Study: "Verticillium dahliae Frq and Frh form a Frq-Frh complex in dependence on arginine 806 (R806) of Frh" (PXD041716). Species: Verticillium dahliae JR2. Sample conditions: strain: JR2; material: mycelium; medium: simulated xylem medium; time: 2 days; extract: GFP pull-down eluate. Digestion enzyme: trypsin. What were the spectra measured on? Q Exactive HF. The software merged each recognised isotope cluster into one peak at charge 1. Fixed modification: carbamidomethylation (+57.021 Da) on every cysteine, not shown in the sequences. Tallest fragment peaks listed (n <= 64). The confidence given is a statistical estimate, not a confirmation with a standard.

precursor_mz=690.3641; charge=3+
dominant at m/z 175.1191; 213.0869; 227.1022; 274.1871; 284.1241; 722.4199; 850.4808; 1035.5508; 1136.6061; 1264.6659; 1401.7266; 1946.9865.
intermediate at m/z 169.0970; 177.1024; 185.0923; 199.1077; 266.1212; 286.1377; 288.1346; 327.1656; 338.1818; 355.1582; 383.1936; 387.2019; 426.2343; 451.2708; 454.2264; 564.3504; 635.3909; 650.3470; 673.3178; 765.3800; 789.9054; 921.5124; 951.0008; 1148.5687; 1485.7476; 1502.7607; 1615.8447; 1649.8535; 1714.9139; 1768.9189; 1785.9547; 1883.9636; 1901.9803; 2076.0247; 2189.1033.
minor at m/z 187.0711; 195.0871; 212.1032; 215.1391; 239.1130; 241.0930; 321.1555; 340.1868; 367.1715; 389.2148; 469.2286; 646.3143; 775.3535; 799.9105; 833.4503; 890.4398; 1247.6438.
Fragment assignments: 169.0970 = b(2), 175.1191 = y(1), 185.0923 = internal PD-CO, 187.0711 = internal DA, 213.0869 = internal PD, 215.1391 = internal LT, 239.1130 = internal TH, 284.1241 = b(3), 286.1377 = internal DAV, 321.1555 = y(2)-NH3, 327.1656 = a(4), 338.1818 = y(2), 355.1582 = b(4), 367.1715 = internal THQ, 383.1936 = internal PDAV, 426.2343 = a(5), 451.2708 = y(3), 454.2264 = b(5), 564.3504 = y(4), 635.3909 = y(5), 650.3470 = b(7)-H2O, 722.4199 = y(6), 799.9105 = y(14)-NH3++, 833.4503 = y(7)-NH3, 850.4808 = y(7), 921.5124 = y(8), 951.0008 = y(17)++, 1035.5508 = y(9), 1136.6061 = y(10), 1148.5687 = b(11), 1247.6438 = y(11)-NH3, 1264.6659 = y(11), 1401.7266 = y(12), 1485.7476 = y(13)-NH3, 1502.7607 = y(13), 1615.8447 = y(14), 1714.9139 = y(15), 1768.9189 = y(16)-NH3, 1785.9547 = y(16), 1883.9636 = y(17)-NH3
Suggested sequence: APDAVLTHQTNAQSALLYR
Posterior probability: 0.99
Elemental formula: C90H145N27O29; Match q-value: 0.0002